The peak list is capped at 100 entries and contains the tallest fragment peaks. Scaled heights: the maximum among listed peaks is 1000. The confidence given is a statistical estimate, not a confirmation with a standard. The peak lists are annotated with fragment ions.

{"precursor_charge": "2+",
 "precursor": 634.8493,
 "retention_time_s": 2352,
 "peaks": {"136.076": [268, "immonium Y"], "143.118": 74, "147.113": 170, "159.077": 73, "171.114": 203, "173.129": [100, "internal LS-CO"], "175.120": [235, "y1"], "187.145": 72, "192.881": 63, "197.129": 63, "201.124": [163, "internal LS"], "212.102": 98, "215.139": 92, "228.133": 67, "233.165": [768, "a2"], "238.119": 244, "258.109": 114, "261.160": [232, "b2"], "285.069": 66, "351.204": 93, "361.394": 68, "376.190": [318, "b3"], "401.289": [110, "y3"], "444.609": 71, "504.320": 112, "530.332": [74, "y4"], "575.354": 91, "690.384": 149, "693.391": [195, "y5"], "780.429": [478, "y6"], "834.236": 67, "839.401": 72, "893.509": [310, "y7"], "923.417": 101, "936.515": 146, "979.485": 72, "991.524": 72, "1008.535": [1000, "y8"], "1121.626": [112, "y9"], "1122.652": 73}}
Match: FLDLSYEILR
Confidence: 99%
Modified residues: none
Elemental formula: C60H93N13O17
Error: +2.2 ppm
Cleavages seen: 8 of 9
Neutral mass: 1267.684 Da
Residues whose order the peaks leave open: none

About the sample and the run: Experimental condition: organism: Plasmodium falciparum; strain: NF54; extract: streptavidin pull-down of biotinylated proteins; method: nanoLC-MS/MS Orbitrap Exploris 480 DDA positive mode. The protease used was trypsin. The experiment used HCD for fragmentation.